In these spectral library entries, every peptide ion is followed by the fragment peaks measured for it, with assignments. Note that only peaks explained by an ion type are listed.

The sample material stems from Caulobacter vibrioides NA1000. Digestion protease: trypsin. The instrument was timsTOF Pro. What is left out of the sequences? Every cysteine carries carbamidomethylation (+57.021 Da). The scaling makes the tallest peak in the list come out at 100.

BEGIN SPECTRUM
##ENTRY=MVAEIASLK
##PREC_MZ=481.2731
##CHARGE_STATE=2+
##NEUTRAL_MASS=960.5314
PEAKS
231.116: 5% (b2)
254.149: 3% (internal IAS-H2O)
272.159: 6% (internal IAS)
314.170: 6% (internal AEI)
347.226: 8% (y3)
400.253: 2% (y4-H2O)
401.202: 2% (internal EIAS)
418.264: 12% (y4)
431.197: 4% (b4)
531.351: 20% (y5)
660.393: 31% (y6)
713.420: 3% (y7-H2O)
731.429: 100% (y7)
830.499: 23% (y8)
END SPECTRUM
Estimated confidence: almost certain, 99%

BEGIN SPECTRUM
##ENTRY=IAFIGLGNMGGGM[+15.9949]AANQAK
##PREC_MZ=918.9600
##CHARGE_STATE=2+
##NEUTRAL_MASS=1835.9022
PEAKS
218.151: 6% (y2)
332.195: 40% (b3)
389.218: 9% (internal AFIG)
417.288: 29% (a4)
445.280: 9% (b4)
460.255: 11% (y4)
502.302: 47% (b5)
531.288: 6% (y5)
587.387: 22% (a6)
602.326: 15% (y6)
615.386: 24% (b6)
672.406: 7% (b7)
753.357: 33% (y16++)
786.450: 15% (b8)
806.377: 11% (y8)
862.404: 15% (y18++)
909.957: 6% (precursor-H2O++)
1051.470: 15% (y11)
1222.529: 32% (y13)
1392.641: 6% (y15)
1652.794: 23% (y17)
1836.909: 100% (precursor)
END SPECTRUM
Estimated confidence: highly likely, 85%
Not ruled out: IAFIGLGNM[+15.9949]GGGMAANQAK, less likely, 10%

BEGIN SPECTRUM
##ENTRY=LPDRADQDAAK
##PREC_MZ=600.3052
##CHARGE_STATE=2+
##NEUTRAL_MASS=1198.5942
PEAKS
289.192: 1% (y3)
398.696: 1% (b7++)
437.722: 2% (y8++)
483.220: 1% (b9-NH3++)
532.272: 4% (y5)
591.303: 2% (precursor-H2O++)
591.797: 2% (precursor-NH3++)
668.332: 4% (b6)
911.428: 5% (b8)
982.453: 6% (b9)
1053.499: 6% (b10)
1069.496: 2% (y10-NH3)
1086.523: 6% (y10)
1199.603: 100% (precursor)
END SPECTRUM
Estimated confidence: almost certain, 99%

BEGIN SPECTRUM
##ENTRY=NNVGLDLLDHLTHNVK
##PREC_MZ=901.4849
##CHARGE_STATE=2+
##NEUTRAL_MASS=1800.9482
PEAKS
310.149: 1% (b3-H2O)
311.140: 1% (b3-NH3)
328.161: 1% (b3)
360.223: 2% (y3)
368.152: 1% (b4-NH3)
385.184: 5% (b4)
481.241: 2% (b5-NH3)
497.288: 3% (y4)
598.335: 6% (y5)
613.297: 2% (b6)
726.376: 1% (b7)
778.902: 2% (b14++)
787.437: 4% (y14++)
831.458: 2% (y7-NH3)
839.465: 2% (b8)
848.471: 9% (y7)
963.500: 5% (y8)
1076.588: 2% (y9)
1189.673: 2% (y10)
1474.808: 8% (y13)
1556.786: 4% (b14)
1627.856: 2% (a15)
1655.850: 7% (b15)
1801.958: 100% (precursor)
END SPECTRUM
Estimated confidence: almost certain, 99%

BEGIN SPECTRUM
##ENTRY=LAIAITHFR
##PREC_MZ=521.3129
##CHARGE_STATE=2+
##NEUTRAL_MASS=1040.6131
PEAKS
239.112: 6% (internal TH)
256.166: 14% (internal AIA)
280.647: 4% (y4++)
298.212: 17% (b3)
322.184: 7% (y2)
369.251: 9% (b4)
372.712: 4% (y6++)
429.256: 12% (y7++)
442.222: 13% (y3-NH3)
459.245: 31% (y3)
543.266: 6% (y4-NH3)
560.293: 46% (y4)
565.369: 3% (b6-H2O)
656.341: 5% (y5-NH3)
673.376: 64% (y5)
726.413: 4% (y6-H2O)
727.386: 5% (y6-NH3)
744.413: 100% (y6)
857.501: 34% (y7)
928.539: 14% (y8)
END SPECTRUM
Estimated confidence: almost certain, 99%

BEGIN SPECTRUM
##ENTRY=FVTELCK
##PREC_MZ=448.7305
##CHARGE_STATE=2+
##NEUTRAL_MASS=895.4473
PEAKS
247.144: 6% (b2)
274.121: 9% (internal LC)
290.119: 6% (y2-NH3)
307.146: 22% (y2)
344.182: 21% (internal TEL)
420.231: 19% (y3)
531.264: 9% (y4-H2O)
549.267: 21% (y4)
590.313: 13% (b5)
650.318: 100% (y5)
749.384: 42% (y6)
END SPECTRUM
Estimated confidence: almost certain, 99%